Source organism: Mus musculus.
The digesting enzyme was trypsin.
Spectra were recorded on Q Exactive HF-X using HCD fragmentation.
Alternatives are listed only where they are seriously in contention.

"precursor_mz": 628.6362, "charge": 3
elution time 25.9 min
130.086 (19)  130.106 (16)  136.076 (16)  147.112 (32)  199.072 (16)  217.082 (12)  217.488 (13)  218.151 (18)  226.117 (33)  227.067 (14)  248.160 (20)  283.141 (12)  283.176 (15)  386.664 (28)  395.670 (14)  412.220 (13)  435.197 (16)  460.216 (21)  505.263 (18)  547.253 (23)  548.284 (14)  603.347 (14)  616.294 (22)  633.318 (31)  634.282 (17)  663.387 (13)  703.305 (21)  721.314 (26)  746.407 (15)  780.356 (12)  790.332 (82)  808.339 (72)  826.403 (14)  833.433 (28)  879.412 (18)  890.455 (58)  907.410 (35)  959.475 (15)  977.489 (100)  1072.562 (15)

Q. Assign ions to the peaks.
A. 147.11 y1 +K, 248.16 y2 +T, 505.26 y4 +QE, 633.32 y5 +Q, 746.41 y6 +L, 833.43 y7 +S, 890.46 y8 +G, 977.49 y9 +S, 460.22 b4, 547.25 b5 +S, 634.28 b6 +S, 721.31 b7 +S, 808.34 b8 +S, 907.41 b9 +V, 130.09 y1-NH3, 616.29 y5-NH3, 959.48 y9-H2O, 703.31 b7-H2O, 790.33 b8-H2O, 395.67 b8-H2O²⁺, 879.41 a9, 199.07 internal-TD-H2O, 217.08 internal-TD

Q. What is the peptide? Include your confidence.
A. RSTDSSSSVSGSLQQETK
Confidence: confident

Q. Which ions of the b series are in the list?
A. b4, b5, b6, b7, b8 and b9.